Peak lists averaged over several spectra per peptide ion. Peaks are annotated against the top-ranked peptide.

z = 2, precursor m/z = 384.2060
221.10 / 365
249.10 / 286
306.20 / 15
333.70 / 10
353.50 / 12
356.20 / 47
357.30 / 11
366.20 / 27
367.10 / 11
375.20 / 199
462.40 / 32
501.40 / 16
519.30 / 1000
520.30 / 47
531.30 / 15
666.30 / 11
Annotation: 462.40 -> y4 | 519.30 -> y5 | 249.10 -> b2 | 221.10 -> a2 | 520.30 -> y5 isotope
ID: TFGSSLR
Posterior probability: 99%
Also possible: n/a
PTMs: none; Intensity explained: 82%; Bond coverage: 2 of 6; Species: Schizosaccharomyces pombe; Order taken from the database: T1-F2, S4-R7

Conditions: Source species: Schizosaccharomyces pombe. Ions fragmented via CID. Fragment m/z values are accurate only to about 0.5.